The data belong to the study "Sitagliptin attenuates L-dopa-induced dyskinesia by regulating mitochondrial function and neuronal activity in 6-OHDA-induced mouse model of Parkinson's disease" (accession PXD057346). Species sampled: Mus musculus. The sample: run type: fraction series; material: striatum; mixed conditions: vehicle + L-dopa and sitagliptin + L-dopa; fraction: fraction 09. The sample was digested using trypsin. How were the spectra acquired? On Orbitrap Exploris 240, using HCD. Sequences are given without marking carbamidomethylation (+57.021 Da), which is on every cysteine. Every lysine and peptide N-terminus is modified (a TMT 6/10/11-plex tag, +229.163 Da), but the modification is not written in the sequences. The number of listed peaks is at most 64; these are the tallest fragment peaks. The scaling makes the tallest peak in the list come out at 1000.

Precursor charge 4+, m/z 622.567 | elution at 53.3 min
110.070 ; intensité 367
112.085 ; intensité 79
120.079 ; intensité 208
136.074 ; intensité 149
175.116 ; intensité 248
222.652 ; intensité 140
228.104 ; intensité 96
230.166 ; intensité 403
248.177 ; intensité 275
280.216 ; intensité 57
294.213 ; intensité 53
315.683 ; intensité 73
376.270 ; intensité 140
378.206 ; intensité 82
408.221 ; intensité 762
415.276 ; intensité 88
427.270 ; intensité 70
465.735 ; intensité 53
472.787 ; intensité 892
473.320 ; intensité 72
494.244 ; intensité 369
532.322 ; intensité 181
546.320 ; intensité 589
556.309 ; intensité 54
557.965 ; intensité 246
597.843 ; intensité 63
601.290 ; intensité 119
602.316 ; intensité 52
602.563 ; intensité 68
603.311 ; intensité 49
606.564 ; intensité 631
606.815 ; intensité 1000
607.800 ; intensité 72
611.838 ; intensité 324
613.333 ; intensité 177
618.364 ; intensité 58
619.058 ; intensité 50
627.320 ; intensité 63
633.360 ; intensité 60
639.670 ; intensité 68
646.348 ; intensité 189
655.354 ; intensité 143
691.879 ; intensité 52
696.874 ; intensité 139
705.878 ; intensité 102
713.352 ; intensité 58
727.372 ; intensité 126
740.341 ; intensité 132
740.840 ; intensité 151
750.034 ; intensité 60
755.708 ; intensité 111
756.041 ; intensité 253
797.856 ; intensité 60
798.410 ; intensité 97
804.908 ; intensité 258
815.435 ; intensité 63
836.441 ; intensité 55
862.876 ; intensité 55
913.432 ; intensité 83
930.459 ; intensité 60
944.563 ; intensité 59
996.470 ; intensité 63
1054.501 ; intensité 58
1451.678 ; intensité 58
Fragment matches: 175.116 y1 | 222.652 y3++ | 315.683 y5++ | 815.435 y7 | 408.221 y7++ | 930.459 y8 | 465.735 y8++ | 294.213 b1++ | 415.276 b3++ | 944.563 b4 | 472.787 b4++ | 546.320 b5++ | 611.838 b6++ | 655.354 b7++ | 705.878 b8++ | 427.270 y3-NH3 | 556.309 y4-NH3 | 613.333 y5-NH3 | 727.372 y6-NH3 | 798.410 y7-NH3 | 913.432 y8-NH3 | 646.348 b7-H2O++ | 696.874 b8-H2O++ | 606.564 precursor-CH4SO++++ | 112.085 imm R-NH3 | 120.079 imm F | 230.166 intact tag | 606.815 precursor-CH4SO++++ M+1
Leading candidate: KLEDFMSTM(ox)DANGERIR (near certain, 99%)
Modifications: oxidation on M9
Formula: C99[13C]8H177N27[15N]2O34S2
Calculated mass: 2486.2663 Da
Bond coverage: 12 of 16
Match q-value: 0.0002
Protein's organism: Mus musculus
Neutral mass: 2486.239 Da
Order not fixed by the main ion series: L2-E3, A11-N12, G13-E14, R15-I16